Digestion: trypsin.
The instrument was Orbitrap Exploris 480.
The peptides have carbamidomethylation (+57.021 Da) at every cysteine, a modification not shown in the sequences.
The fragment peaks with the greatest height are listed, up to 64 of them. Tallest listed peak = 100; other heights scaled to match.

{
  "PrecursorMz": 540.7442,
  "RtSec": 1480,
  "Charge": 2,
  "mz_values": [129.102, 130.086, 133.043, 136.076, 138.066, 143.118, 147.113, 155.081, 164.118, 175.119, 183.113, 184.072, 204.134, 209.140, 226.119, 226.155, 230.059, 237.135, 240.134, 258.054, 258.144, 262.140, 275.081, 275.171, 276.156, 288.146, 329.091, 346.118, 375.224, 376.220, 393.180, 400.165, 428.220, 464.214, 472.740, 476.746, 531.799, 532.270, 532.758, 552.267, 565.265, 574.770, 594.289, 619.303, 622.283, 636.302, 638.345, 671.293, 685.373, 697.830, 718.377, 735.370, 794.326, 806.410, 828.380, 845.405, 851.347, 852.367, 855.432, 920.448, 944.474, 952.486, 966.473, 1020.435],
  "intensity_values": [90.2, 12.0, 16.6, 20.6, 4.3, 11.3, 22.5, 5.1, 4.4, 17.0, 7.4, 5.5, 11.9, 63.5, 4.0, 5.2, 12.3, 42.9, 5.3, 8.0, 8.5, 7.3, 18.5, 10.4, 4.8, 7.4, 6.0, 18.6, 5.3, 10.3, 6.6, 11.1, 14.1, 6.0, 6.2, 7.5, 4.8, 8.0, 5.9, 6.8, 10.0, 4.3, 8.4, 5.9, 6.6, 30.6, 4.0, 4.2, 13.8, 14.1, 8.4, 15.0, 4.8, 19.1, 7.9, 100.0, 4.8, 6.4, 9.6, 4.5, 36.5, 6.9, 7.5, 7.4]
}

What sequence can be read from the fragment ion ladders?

Precursor record: m/z 540.7442 | charge 2+ | neutral mass 1079.474 Da.

y series, reading in from the C-terminus, initial value water plus a proton (19.018):
y1 147.113: +128.095 = K
y2 262.140: +115.027 = D
y3 393.180: +131.040 = M
y4 464.214: +71.034 = A
y5 565.265: +101.051 = T
y6 636.302: +71.037 = A
y7 735.370: +99.068 = V
y8 806.410: +71.040 = A
y9 920.448: +114.038 = N
Remainder from the last y ion to MH+: 160.03 = C(+57.02)

Here is the b series, read from the N-terminus and starting from a proton (1.007):
b2 275.081: +274.074 = a gap that fits C(+57.02) + N (order open)
b3 346.118: +71.037 = A

The peptide CNAVATAMDK is the match, with a theoretical mass of 1079.474 Da.

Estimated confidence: 99%
Fragment ions: y1-H2O 129.102, y1-NH3 130.086, a1 133.043, y1 147.113, b2-NH3 258.054, y2 262.140, b2 275.081, b3-NH3 329.091, b3 346.118, y3 393.180, y4 464.214, y5 565.265, y6 636.302, y7 735.370, y8 806.410, y9 920.448